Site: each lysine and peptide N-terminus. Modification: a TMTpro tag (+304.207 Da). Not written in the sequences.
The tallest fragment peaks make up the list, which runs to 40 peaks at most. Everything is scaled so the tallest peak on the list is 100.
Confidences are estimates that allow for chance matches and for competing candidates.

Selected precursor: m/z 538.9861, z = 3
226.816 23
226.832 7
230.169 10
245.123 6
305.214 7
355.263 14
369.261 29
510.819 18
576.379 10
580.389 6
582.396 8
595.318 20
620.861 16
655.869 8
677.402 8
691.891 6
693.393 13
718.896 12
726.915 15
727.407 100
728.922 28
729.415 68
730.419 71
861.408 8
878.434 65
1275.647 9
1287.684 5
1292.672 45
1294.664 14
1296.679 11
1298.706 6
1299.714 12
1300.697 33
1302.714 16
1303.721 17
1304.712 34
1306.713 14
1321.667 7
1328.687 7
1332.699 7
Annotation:
595.318	y5
878.434	y8
369.261	b1 2+
510.819	b4 2+
620.861	b6 2+
677.402	b7 2+
245.123	y2-NH3
861.408	y8-NH3
305.214	cleaved tag
Leading candidate: KPGEYGLSR 0.99
Calculated monoisotopic mass: 1613.9386 Da
Matched intensity: 22%
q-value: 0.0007
Organism: Bdellovibrio bacteriovorus
Measured neutral mass: 1613.936 Da
Residues whose order the peaks leave open: P2-E4, Y5-G6, S8-R9

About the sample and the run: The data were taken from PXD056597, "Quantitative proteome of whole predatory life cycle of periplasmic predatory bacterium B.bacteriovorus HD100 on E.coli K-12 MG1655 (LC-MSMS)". Sample from Bdellovibrio bacteriovorus HD100. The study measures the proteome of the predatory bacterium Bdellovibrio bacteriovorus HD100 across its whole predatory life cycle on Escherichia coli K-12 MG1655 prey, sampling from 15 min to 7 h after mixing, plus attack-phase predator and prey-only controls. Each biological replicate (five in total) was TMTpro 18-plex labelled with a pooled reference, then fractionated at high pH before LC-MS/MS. The sample: strain: HD100 and K-12 MG1655; material: cell pellet; genotype: wild type; medium: Ca/HEPES buffer. Digestion was done with trypsin. Data acquired on Orbitrap Fusion Lumos.